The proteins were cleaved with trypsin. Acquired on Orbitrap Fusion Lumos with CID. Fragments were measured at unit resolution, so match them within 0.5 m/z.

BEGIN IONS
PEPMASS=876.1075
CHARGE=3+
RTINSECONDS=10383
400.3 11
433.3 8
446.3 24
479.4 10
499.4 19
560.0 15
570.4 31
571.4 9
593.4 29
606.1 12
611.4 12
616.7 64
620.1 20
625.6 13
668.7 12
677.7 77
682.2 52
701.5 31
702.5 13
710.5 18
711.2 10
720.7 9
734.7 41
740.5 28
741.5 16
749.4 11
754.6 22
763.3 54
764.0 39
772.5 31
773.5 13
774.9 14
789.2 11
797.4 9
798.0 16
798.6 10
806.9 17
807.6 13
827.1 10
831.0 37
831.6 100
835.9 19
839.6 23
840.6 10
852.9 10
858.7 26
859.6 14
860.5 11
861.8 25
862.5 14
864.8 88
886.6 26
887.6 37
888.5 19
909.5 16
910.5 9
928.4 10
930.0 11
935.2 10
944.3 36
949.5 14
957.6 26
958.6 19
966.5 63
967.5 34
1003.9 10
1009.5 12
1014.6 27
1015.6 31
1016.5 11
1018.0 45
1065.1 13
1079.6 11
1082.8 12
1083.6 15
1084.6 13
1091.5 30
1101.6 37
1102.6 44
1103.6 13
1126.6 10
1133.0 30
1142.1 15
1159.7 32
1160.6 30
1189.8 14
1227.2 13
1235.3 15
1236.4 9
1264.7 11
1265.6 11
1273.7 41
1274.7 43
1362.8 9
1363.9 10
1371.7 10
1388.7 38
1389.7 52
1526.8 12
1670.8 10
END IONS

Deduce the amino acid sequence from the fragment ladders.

Precursor record: m/z 876.1075 | charge 3+ | neutral mass 2625.301 Da.

Here is the y series, read from the C-terminus and starting from water plus a proton (19.018):
y ion 446.3: +427.3 = a gap (residues unknown)
y ion 593.4: +147.1 = F
y ion 740.5: +147.1 = F
y ion 887.6: +147.1 = F
y ion 1015.6: +128.0 = Q
y ion 1102.6: +87.0 = S
y ion 1159.7: +57.1 = G
y ion 1273.7: +114.0 = N
y ion 1388.7: +115.0 = D
From the last y ion to the intact peptide (MH+): 1237.6 = a gap (residues unknown)

b series, N-terminal end first, starting from the mass of a proton (1.007):
b2 400.3: +399.3 = a gap consistent with A + V, or G + L/I, after taking off the terminal +229.16
b3 499.4: +99.1 = V
b4 570.4: +71.0 = A
b5 701.5: +131.1 = M
b6 772.5: +71.0 = A
b7 886.6: +114.1 = N
b8 957.6: +71.0 = A
b9 1014.6: +57.0 = G
b10 1101.6: +87.0 = S

Between the cleavages of b 1101.6 and y 1388.7, by the precursor mass: 137.0 = H

Partial sequence: {399.3}VAMANAGSHDNGSQFFF{427.3}.

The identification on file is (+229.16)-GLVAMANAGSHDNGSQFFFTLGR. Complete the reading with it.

399.3 = (+229.16)-GL (calculated 399.268)
427.3 = TLGR (calculated 427.254)
Peptide mass: 2625.296 Da (calculated).

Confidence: 99%
Ions assigned: b2 (400.3) | y4 (446.3) | b3 (499.4) | b4 (570.4) | b4 iso1 (571.4) | y5 (593.4) | b11(2+) (620.1) | b12(2+) (677.7) | b5 (701.5) | b5 iso1 (702.5) | b13(2+) (734.7) | y6 (740.5) | y6 iso1 (741.5) | y13(2+) or b14(2+) (763.3) | b6 (772.5) | b6 iso1 (773.5) | y14(2+) or b15(2+) (806.9) | b7 (886.6) | y7 (887.6) | y7 iso1 (888.5) | b17(2+) (944.3) | b8 (957.6) | b8 iso1 (958.6) | b9 (1014.6) | y8 (1015.6) | y8 iso1 (1016.5) | b18(2+) (1018.0) | b10 (1101.6) | y9 (1102.6) | y9 iso1 (1103.6) | y10 (1159.7) | y11 (1273.7) | y12-17 (1371.7) | y12 (1388.7)